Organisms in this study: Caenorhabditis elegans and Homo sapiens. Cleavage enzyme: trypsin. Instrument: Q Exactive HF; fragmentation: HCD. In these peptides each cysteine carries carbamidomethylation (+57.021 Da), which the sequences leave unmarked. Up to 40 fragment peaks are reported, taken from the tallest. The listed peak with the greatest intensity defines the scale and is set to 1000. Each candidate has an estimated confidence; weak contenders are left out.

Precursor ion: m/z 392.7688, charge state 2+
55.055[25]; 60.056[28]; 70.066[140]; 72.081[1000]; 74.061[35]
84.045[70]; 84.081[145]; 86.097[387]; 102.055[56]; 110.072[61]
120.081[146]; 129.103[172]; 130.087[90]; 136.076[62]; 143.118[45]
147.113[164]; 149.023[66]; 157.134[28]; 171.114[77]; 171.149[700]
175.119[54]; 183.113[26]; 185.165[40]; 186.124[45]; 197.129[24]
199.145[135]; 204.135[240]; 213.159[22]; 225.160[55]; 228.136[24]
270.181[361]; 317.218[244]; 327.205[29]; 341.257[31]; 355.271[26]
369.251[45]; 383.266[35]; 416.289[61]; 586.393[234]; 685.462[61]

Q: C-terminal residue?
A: Lysine, written K.

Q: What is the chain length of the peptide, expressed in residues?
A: It contains 8 residues.

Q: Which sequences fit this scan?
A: VVGLVIGK (prob. 99%)

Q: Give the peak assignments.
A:
147.113	y1
204.135	y2
317.218	y3
416.289	y4
586.393	y6
685.462	y7
199.145	b2
369.251	b4
129.103	y1-H2O
130.087	y1-NH3
186.124	y2-H2O
171.149	a2
341.257	a4
143.118	int(GL-CO)
171.114	int(GL)
185.165	int(LV-CO)
213.159	int(LV)
270.181	int(VGL)
383.266	int(GLVI)
72.081	imm V
84.081	imm K-NH3
86.097	imm L/I

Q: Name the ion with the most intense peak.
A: What appears at m/z 72.081 is imm V, namely the immonium ion of valine.

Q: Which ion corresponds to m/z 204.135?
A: At m/z 204.135 the ion is y2, which denotes the last 2 residues (GK), charge 1+.

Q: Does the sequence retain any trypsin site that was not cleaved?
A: Zero.